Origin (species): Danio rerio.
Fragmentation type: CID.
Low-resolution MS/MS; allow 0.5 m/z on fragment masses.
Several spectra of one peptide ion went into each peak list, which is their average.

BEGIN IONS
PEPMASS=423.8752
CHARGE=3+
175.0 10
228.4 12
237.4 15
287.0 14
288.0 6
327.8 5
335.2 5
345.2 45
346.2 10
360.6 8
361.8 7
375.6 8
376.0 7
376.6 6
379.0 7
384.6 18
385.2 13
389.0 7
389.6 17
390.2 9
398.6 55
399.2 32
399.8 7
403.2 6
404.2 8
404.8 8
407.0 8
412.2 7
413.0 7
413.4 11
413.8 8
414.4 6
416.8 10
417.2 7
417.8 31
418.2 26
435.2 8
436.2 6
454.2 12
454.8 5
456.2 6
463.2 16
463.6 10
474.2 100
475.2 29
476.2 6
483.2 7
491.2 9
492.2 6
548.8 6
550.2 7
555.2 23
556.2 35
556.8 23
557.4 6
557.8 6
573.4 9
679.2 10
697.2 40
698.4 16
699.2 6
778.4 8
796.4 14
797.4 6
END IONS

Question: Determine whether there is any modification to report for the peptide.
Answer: Modifications to report: none.

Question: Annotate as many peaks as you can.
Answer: 175.0 y1 +R, 345.2 y3 +GL, 474.2 y4 +E, 573.4 y5 +V, 287.0 y5 2+, 556.2 y9 2+, 435.2 b4, 550.2 b5 +D, 697.2 b6 +F, 796.4 b7 +V, 398.6 b7 2+, 463.2 b8 2+ +E, 456.2 y4-H2O, 417.2 b4-H2O, 679.2 b6-H2O, 389.6 b7-H2O 2+, 454.2 b8-H2O 2+, 417.8 precursor-H2O 3+, 475.2 y4 M+1, 797.4 b7 M+1

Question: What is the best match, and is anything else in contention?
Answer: GTFEDFVEGLR
Est. probability: 99%
Close rivals: none

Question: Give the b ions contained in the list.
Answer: b4, b5, b6, b7 and b8.

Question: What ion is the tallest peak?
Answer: The signal at m/z 474.2 is annotated y4: the last 4 residues (EGLR), charge 1+.